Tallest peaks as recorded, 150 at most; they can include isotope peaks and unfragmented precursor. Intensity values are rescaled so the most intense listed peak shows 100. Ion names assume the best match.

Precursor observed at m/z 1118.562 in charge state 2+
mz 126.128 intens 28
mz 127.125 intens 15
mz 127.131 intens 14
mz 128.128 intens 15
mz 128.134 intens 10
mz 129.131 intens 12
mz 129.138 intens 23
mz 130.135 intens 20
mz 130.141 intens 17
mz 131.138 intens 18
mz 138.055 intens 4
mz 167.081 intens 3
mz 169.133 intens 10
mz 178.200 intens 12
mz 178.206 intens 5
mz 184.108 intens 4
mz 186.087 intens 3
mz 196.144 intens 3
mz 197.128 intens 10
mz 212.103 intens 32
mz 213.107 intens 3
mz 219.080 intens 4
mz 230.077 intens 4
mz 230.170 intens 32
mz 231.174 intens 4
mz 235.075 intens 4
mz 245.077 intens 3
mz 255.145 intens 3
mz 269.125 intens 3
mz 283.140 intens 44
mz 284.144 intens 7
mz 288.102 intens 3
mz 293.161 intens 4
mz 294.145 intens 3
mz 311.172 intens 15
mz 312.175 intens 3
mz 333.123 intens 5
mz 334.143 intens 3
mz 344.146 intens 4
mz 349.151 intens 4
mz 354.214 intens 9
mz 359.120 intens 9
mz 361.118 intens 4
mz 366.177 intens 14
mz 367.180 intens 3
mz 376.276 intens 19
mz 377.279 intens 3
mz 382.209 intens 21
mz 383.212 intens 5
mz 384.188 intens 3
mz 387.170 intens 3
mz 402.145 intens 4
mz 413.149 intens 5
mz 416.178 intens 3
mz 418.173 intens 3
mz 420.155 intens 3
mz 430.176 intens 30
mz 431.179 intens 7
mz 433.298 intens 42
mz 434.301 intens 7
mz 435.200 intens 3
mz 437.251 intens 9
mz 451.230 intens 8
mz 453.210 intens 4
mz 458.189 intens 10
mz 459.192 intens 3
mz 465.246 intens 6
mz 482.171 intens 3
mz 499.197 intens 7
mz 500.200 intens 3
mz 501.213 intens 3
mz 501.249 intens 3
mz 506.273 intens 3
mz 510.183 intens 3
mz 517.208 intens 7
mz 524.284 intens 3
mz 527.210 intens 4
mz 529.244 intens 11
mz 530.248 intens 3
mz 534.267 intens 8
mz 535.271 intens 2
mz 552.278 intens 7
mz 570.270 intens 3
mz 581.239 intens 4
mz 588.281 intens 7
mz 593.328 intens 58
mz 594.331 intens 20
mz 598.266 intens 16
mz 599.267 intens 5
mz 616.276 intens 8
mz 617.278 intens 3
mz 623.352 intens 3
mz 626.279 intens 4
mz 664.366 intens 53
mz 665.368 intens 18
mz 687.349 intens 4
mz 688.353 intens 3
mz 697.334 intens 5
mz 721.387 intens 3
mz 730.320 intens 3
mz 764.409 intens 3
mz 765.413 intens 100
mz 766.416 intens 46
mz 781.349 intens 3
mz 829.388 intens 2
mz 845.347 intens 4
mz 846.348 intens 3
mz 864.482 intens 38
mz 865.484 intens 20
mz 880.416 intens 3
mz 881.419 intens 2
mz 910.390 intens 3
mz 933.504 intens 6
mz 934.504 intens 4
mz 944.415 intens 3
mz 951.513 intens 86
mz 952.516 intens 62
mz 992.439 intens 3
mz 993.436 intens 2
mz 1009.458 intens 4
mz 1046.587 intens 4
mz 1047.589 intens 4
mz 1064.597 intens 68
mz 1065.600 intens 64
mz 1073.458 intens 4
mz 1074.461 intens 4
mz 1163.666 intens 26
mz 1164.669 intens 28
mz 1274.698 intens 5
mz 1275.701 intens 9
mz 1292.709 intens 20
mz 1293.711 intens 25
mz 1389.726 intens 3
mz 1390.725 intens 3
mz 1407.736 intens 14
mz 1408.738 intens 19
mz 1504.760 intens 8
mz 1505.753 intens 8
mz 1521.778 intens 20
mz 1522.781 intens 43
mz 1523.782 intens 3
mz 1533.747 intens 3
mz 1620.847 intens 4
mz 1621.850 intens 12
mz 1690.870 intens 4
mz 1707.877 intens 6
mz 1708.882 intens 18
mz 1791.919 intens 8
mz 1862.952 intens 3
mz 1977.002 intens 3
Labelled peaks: 376.276 y1 | 433.298 y2 | 593.328 y3 | 664.366 y4 | 765.413 y5 | 864.482 y6 | 951.513 y7 | 1064.597 y8 | 1163.666 y9 | 1292.709 y10 | 1407.736 y11 | 1521.778 y12 | 1620.847 y13 | 1707.877 y14 | 197.128 b2 | 311.172 b3 | 382.209 b4 | 529.244 b5 | 616.276 b6 | 829.388 b8 | 944.415 b9 | 1073.458 b10 | 933.504 y7-H2O | 1046.587 y8-H2O | 1274.698 y10-H2O | 1389.726 y11-H2O | 1504.760 y12-NH3 | 293.161 b3-H2O | 294.145 b3-NH3 | 465.246 b5-CH4SO | 552.278 b6-CH4SO | 598.266 b6-H2O | 697.334 b7-H2O | 880.416 b9-CH4SO | 1009.458 b10-CH4SO | 169.133 a2 | 354.214 a4 | 501.249 a5 | 588.281 a6 | 184.108 internal PN-CO | 186.087 internal NA | 212.103 internal PN | 219.080 internal AM[Oxidation] | 230.077 internal ND | 235.075 internal M[Oxidation]S | 245.077 internal DE | 283.140 internal PNA | 333.123 internal NAM[Oxidation] | 334.143 internal M[Oxidation]SV | 344.146 internal DEV | 359.120 internal NDE | 416.178 internal SVND | 420.155 internal NAM[Oxidation]S | 430.176 internal PNAM[Oxidation] | 458.189 internal VNDE | 517.208 internal PNAM[Oxidation]S | 230.170 whole tag | 126.128 tag reporter | 127.125 tag reporter | 127.131 tag reporter | 128.128 tag reporter | 128.134 tag reporter | 129.131 tag reporter | 129.138 tag reporter | 130.135 tag reporter | 130.141 tag reporter | 131.138 tag reporter | 213.107 internal PN iso1 | 231.174 whole tag iso1 | 284.144 internal PNA iso1 | 312.175 b3 iso1 | 377.279 y1 iso1 | 383.212 b4 iso1 | 431.179 internal PNAM[Oxidation] iso1 | 434.301 y2 iso1 | 459.192 internal VNDE iso1 | 530.248 b5 iso1 | 594.331 y3 iso1 | 599.267 b6-H2O iso1 | 617.278 b6 iso1 | 665.368 y4 iso1 | 766.416 y5 iso1 | 865.484 y6 iso1 | 881.419 b9-CH4SO iso1 | 934.504 y7-H2O iso1 | 952.516 y7 iso1 | 1047.589 y8-H2O iso1 | 1065.600 y8 iso1 | 1074.461 b10 iso1 | 1164.669 y9 iso1 | 1293.711 y10 iso1 | 1390.725 y11-H2O iso1 | 1408.738 y11 iso1 | 1505.753 y12-NH3 iso1
Peptide: VPNAM[Oxidation]SVNDEVLSVTAC[Carbamidomethyl]GK[TMT6plex]
How sure: 99%
Alternative assignments: none
Theoretical neutral mass: 2235.1078 Da; Protein match: Murinoglobulin-1 (Mug1, P28665); Observed mass: 2235.109 Da

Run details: In terms of species, the sample is from Mus musculus. Proteolysis was carried out with trypsin. Which instrument and fragmentation? Orbitrap Fusion Lumos and HCD.